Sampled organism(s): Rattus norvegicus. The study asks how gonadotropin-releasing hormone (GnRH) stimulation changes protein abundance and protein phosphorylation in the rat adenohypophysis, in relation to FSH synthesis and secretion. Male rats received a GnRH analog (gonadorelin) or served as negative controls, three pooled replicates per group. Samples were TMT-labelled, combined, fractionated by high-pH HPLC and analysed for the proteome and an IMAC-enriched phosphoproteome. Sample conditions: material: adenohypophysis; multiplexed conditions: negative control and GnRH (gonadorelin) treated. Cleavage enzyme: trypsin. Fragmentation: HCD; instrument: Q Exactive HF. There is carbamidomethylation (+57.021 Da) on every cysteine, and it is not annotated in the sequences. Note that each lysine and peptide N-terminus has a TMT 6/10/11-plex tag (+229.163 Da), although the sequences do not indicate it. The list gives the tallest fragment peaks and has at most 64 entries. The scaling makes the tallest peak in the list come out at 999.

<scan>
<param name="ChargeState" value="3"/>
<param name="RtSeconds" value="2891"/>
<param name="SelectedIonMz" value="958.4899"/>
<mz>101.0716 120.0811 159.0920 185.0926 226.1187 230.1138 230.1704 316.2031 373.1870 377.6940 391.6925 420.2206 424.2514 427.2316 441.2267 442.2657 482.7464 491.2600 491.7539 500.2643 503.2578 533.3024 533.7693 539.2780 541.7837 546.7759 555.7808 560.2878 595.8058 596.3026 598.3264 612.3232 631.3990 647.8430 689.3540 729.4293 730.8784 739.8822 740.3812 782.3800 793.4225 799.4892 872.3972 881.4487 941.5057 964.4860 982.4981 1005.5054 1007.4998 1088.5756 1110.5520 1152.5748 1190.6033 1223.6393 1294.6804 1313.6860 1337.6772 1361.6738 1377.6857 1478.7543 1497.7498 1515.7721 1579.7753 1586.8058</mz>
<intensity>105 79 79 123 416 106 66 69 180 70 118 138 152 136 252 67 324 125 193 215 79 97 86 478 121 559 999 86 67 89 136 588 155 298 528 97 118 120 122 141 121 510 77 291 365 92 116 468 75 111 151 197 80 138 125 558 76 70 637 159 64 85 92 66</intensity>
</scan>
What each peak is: 420.2206 -> y4 | 533.3024 -> y5 | 793.4225 -> y7 | 1005.5054 -> y9 | 503.2578 -> y9^2 | 1152.5748 -> y10 | 1377.6857 -> y12 | 689.3540 -> y12^2 | 1478.7543 -> y13 | 1579.7753 -> y14 | 424.2514 -> b2 | 539.2780 -> b3 | 596.3026 -> b4 | 782.3800 -> b5 | 391.6925 -> b5^2 | 881.4487 -> b6 | 441.2267 -> b6^2 | 982.4981 -> b7 | 491.7539 -> b7^2 | 1110.5520 -> b8 | 555.7808 -> b8^2 | 1223.6393 -> b9 | 612.3232 -> b9^2 | 1294.6804 -> b10 | 647.8430 -> b10^2 | 729.4293 -> y7-64 | 941.5057 -> y9-64 | 1088.5756 -> y10-64 | 1313.6860 -> y12-64 | 964.4860 -> b7-18 | 482.7464 -> b7-18^2 | 546.7759 -> b8-18^2 | 740.3812 -> b12-17^2 | 226.1187 -> internal PQ | 230.1138 -> internal TQ | 373.1870 -> internal PQF | 442.2657 -> internal VTQI | 101.0716 -> immonium Q | 120.0811 -> immonium F | 159.0920 -> immonium W | 230.1704 -> whole tag
Candidate: GHN[Deamidated]GWVTQIATTPQFPDM[Oxidation]ILSASR (98%)
PTMs: deamidation on N3 and oxidation on M18
Bonds covered: 16 of 23
Precursor neutral mass: 2872.448 Da
Order taken from the database: G1-H2, P13-Q14, P16-D17, M18-I19, S21-R24